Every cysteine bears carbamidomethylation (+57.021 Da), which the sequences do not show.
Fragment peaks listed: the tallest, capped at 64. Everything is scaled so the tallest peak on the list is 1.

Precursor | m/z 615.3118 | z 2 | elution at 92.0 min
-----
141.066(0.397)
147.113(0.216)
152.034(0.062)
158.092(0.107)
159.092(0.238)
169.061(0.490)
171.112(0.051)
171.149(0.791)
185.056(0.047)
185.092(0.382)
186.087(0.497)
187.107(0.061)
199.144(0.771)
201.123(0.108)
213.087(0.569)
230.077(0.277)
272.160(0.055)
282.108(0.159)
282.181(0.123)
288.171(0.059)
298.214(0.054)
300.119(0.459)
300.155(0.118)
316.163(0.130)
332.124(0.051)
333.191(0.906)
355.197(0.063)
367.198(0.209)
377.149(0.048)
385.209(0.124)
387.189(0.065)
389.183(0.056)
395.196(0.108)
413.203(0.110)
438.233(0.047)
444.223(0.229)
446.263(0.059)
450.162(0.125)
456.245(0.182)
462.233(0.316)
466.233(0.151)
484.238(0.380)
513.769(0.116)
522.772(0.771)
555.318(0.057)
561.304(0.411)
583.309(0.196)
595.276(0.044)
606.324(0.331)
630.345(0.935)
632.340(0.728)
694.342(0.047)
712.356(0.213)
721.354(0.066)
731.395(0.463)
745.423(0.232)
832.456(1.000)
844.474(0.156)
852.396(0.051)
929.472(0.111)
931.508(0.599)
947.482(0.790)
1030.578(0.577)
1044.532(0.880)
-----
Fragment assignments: 147.113 -> y1 +K | 333.191 -> y2 +W | 462.233 -> y3 +E | 561.304 -> y4 +V | 632.340 -> y5 +A | 745.423 -> y6 +L | 832.456 -> y7 +S | 947.482 -> y8 +D | 1044.532 -> y9 +P | 522.772 -> y9++ | 186.087 -> b2 +AN | 316.163 -> y2-NH3 | 444.223 -> y3-H2O | 929.472 -> y8-H2O | 513.769 -> y9-H2O++ | 169.061 -> b2-NH3 | 158.092 -> a2 | 171.112 -> int(AV) | 185.092 -> int(PD-CO) | 201.123 -> int(SL) | 213.087 -> int(PD) | 272.160 -> int(SLA) | 282.108 -> int(PDS-H2O) | 300.119 -> int(PDS) | 300.155 -> int(AVE) | 387.189 -> int(DSLA) | 413.203 -> int(PDSL) | 484.238 -> int(PDSLA) | 583.309 -> int(PDSLAV) | 159.092 -> immonium W
Best candidate: ANPDSLAVEWK
Match confidence: 99%
Could also be: none
Modified residues: none; Calculated mass: 1228.6088 Da; Matched intensity: 59%; Cleavages seen: 9 of 10; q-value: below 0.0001
Likely also present: VVVSLTPSGLEK, 2+, precursor 614.86. Ions: 199.144 -> b2 | 298.214 -> b3 | 446.263 -> y4 | 630.345 -> y6 | 731.395 -> y7 | 844.474 -> y8 | 931.508 -> y9 | 1030.578 -> y10

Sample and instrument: Conditions of this sample: organism: Bdellovibrio bacteriovorus; material: cells; extract: whole cell extract; method: Q Exactive, HCD, 120 min gradient. Enzyme: trypsin. Fragmentation: HCD.